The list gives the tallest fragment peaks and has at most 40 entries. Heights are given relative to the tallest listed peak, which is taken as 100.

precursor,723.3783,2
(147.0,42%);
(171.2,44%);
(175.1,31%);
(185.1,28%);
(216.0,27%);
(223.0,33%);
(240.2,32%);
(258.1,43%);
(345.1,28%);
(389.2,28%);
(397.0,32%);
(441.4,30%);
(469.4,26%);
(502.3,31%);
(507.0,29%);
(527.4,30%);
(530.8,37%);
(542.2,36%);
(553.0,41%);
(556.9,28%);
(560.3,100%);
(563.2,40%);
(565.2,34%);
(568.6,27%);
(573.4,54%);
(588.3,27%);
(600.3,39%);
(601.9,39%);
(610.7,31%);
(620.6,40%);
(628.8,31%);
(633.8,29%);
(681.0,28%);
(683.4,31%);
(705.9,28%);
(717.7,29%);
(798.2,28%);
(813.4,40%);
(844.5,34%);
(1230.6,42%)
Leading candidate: SKEQEVNELLQ[+0.9840]K [98%]
PTMs: deamidation on Q11
Elemental formula: C61H104N16O24
Precursor mass error: +0.8 ppm
Explained intensity: 20%
Protein match: Ankycorbin (RAI14, Q9P0K7)
Interpreted peaks:
- 147.0: y1
- 216.0: b2
- 258.1: y2-H2O
- 345.1: b3
- 389.2: y3
- 502.3: y4
- 844.5: y7
- 1230.6: y10

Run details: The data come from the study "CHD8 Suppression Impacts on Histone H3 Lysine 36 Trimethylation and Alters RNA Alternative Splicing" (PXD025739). The specimen is from Homo sapiens. Sample conditions: strain: iPSC-derived neural progenitor line GM8330-8; material: nuclear fraction; treatment: CHD8 immunoprecipitation (antibody NB100-60418, C-terminal); extract: co-immunoprecipitate, in-gel trypsin digest. Digestion protease: trypsin. The peptide ions were fragmented by HCD; the mass spectrometer was Orbitrap Fusion. Low-resolution MS/MS; allow 0.5 m/z on fragment masses.